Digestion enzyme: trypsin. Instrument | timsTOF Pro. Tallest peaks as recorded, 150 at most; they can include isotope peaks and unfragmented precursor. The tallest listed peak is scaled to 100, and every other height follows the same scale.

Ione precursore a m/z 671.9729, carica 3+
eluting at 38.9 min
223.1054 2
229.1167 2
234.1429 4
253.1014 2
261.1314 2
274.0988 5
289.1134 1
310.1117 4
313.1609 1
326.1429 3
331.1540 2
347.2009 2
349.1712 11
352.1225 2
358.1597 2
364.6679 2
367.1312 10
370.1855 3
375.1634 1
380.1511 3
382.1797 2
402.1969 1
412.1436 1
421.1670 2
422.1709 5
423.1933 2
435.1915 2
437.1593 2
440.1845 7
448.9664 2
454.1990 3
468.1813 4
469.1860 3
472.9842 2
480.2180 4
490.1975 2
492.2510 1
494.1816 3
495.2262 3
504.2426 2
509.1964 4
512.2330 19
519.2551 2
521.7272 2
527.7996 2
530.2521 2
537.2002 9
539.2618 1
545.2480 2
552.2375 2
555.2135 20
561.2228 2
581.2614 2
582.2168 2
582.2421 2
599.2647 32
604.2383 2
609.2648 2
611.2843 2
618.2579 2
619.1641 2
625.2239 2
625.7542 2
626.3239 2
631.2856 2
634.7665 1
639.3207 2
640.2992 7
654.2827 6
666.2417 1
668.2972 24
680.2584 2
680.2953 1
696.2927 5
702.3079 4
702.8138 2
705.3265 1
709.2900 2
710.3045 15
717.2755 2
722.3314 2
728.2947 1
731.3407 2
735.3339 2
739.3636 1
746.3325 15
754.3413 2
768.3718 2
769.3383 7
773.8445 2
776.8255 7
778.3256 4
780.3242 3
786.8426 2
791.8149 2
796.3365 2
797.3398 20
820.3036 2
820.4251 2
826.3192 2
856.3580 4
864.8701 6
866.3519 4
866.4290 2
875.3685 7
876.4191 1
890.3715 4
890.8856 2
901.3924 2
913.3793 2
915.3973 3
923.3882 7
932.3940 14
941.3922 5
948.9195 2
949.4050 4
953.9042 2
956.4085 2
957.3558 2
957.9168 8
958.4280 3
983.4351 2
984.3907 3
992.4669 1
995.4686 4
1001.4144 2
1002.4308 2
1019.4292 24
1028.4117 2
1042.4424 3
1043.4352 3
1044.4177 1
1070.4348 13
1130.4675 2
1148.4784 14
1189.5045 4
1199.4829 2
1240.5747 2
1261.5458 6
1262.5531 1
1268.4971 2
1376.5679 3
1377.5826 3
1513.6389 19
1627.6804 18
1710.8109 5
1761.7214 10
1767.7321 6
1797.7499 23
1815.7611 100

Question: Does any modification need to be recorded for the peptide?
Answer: None.

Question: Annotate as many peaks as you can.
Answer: 229.1167 DL internal; 234.1429 y2+; 310.1117 GHD internal; 349.1712 y3+; 358.1597 DLE internal; 364.6679 y6-H2O++; 421.1670 SGEF internal; 512.2330 y4+; 581.2614 y5-H2O+; 582.2421 y5-NH3+; 599.2647 y5+; 631.2856 y11++; 735.3339 b8-H2O+; 746.3325 y6+; 776.8255 y14-H2O++; 856.3580 y16-NH3++; 864.8701 y16++; 866.4290 b9+; 875.3685 y7+; 890.8856 b17++; 932.3940 y8+; 948.9195 y18-H2O++; 949.4050 y18-NH3++; 957.9168 y18++; 995.4686 b10+; 1001.4144 y9-H2O+; 1019.4292 y9+; 1130.4675 y10-H2O+; 1148.4784 y10+; 1261.5458 y11+; 1262.5531 y11+ isotope; 1376.5679 y12+; 1377.5826 y12+ isotope; 1513.6389 y13+; 1627.6804 y15+; 1797.7499 y17-H2O+; 1815.7611 y17+

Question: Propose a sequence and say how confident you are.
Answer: VVSTGGHDLESGEFSYDSK (99%)

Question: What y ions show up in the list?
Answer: y2, y3, y4, y5, y6, y7, y8, y9, y10, y11, y12, y13, y15, y16, y17 and y18.

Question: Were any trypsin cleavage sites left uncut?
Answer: It has none.

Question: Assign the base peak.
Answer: That peak, m/z 1815.7611, is y17+: the last 17 residues (STGGHDLESGEFSYDSK), charge 1+.